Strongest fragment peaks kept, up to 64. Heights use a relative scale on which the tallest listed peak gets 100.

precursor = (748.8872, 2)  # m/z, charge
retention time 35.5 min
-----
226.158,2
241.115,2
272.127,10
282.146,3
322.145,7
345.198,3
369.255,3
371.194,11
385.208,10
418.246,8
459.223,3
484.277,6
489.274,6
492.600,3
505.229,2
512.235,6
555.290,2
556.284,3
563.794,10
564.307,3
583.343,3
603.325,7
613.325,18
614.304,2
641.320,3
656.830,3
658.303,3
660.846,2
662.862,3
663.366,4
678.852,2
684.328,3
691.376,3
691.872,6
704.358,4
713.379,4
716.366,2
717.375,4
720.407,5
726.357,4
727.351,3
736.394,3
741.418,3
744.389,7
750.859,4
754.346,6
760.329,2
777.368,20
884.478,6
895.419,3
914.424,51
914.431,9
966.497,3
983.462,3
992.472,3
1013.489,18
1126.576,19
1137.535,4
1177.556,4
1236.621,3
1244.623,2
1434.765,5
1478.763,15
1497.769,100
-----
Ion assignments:
y(4) 418.246
y(5) +A 489.274
y(6) +N 603.325
y(7) +C(+71.04) 777.368
y(8) +H 914.424
y(9) +V 1013.489
y(10) +L 1126.576
y(10)++ 563.794
y(11)++ +V 613.325
y(12)++ +V 662.862
y(13)++ +G 691.376
b(3) +DGV 272.127
b(4) +V 371.194
b(5) +L 484.277
b(6) +V 583.343
b(7) +H 720.407
y(7)-NH3 760.329
y(10)-NH3++ 555.290
y(12)++ isotope 663.366
Possible peptides:
- DGVVLVHC(+71.04)NAGVSR: 0.99
Mods: propionamide on C8
Formula: C62H105N21O20S
Calculated monoisotopic mass: 1495.7565 Da
Mass error: +2.2 ppm
Share of listed intensity explained: 42%
Backbone bonds with an ion: 10 of 13
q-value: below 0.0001
Species: Homo sapiens
Observed mass: 1495.760 Da
Order not fixed by the main ion series: G11-R14

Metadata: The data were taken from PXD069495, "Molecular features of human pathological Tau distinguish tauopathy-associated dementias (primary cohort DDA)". Taxonomy: Homo sapiens. Conditions of this sample: material: cerebral cortex; clinical group: chronic traumatic encephalopathy; extract: sarkosyl-insoluble fraction. Proteolytic enzyme: trypsin. The measurements were made on timsTOF Pro.